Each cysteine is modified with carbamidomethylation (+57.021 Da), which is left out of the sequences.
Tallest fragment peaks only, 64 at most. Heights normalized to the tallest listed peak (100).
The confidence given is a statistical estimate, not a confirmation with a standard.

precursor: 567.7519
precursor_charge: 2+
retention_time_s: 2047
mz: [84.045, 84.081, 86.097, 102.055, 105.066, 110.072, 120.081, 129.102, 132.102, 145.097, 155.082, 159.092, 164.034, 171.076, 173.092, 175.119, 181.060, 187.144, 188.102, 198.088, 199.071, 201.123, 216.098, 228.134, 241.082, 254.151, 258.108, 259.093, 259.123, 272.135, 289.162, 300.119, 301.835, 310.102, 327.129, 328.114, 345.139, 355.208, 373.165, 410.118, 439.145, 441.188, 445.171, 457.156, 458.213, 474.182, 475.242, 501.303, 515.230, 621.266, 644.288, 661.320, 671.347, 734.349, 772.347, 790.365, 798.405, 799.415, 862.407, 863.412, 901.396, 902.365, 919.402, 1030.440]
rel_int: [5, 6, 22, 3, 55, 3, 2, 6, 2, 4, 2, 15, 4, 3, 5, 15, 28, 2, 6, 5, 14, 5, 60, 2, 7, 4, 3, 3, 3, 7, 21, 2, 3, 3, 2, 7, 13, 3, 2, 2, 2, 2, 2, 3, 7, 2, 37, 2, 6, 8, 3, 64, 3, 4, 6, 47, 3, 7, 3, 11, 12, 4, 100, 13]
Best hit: SQEEWWNR (high)
Mods: none
Cleavages seen: 6 of 7
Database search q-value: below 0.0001
Precursor neutral mass: 1133.489 Da
Residues the ladder does not order: S1-Q2
Peaks accounted for:
mz,ion
175.119,y1
289.162,y2
475.242,y3
661.320,y4
790.365,y5
919.402,y6
216.098,b2
345.139,b3
474.182,b4
272.135,y2-NH3
458.213,y3-NH3
644.288,y4-NH3
772.347,y5-H2O
901.396,y6-H2O
1030.440,y7-NH3
515.230,y7-H2O++
198.088,b2-H2O
199.071,b2-NH3
327.129,b3-H2O
328.114,b3-NH3
457.156,b4-NH3
188.102,a2
241.082,internal EE-H2O
258.108,internal QE
259.093,internal EE
373.165,internal WW
445.171,internal EEW
84.045,imm E-H2O
102.055,imm E
159.092,imm W

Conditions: The analysed material came from Sordaria macrospora. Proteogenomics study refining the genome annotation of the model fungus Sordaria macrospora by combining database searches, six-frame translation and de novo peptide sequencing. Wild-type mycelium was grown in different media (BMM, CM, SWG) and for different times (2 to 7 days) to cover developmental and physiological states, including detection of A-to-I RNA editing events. Recorded for this sample: strain: R19027 (wild type); genotype: wild type; genome: PRJNA391581; material: mycelium; time: 7 days; medium: BMM liquid medium; method: trypsin digestion, pH 8. Protein digestion was performed with trypsin.